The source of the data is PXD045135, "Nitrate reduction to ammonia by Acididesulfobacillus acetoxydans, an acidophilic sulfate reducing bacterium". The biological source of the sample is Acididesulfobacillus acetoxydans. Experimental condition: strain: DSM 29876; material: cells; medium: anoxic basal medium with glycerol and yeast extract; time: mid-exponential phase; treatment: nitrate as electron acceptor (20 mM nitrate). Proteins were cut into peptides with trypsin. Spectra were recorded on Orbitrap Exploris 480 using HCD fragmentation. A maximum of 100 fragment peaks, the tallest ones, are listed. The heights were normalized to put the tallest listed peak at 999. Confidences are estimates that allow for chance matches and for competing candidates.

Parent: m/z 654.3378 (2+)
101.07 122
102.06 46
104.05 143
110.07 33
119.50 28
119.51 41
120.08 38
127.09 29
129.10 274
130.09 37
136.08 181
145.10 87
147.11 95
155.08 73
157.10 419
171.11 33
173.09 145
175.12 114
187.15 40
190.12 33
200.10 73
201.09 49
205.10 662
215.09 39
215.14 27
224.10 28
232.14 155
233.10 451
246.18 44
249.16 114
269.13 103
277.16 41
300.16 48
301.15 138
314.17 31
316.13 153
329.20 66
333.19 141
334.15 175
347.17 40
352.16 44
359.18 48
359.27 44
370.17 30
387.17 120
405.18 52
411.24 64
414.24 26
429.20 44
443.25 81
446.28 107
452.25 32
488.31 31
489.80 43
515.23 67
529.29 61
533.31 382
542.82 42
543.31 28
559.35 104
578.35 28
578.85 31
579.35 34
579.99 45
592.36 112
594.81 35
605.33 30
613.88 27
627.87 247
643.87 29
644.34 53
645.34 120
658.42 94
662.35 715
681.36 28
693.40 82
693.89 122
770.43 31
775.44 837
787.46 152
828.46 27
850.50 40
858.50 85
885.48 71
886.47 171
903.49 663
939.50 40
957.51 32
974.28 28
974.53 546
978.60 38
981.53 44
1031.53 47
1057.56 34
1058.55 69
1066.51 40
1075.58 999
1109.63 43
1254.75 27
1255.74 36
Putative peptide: TMTAQLESLTGR
Confidence: near certain
Close rivals: none close
Molecular formula: C53H94N16O20S
Calculated mass: 1306.6551 Da
Intensity explained: 67%
Species: Acididesulfobacillus acetoxydans
Assigned peaks:
- Q immonium, 101.07
- E immonium, 102.06
- M immonium, 104.05
- int TA-CO, 145.10
- int TA-H2O, 155.08
- int TA, 173.09
- y1, 175.12
- int LT-CO, 187.15
- int AQ, 200.10
- a2, 205.10
- b2-H2O, 215.09
- int LT, 215.14
- y2, 232.14
- b2, 233.10
- int TAQ, 301.15
- b3-H2O, 316.13
- y3, 333.19
- b3, 334.15
- b4-H2O, 387.17
- b4, 405.18
- int TAQL, 414.24
- y8-H2O++, 443.25
- y4, 446.28
- y8++, 452.25
- b5-H2O, 515.23
- y10-H2O++, 529.29
- y5, 533.31
- y11-H2O++, 594.81
- y6-H2O, 644.34
- precursor-H2O++, 645.34
- y6, 662.35
- y7, 775.44
- y8-H2O, 885.48
- y8-NH3, 886.47
- y8, 903.49
- y9-NH3, 957.51
- y9, 974.53
- y10-NH3, 1058.55
- y10, 1075.58
Likely interfering peptide: YLKGQGRPLAVAMPGNTAEVAEIVK, 4+, precursor 653.87. Ions: y1 147.11, y2 246.18, b2 277.16, y3 359.27, y4 488.31, y5 559.35, y6 658.42, y7 787.46, y8 858.50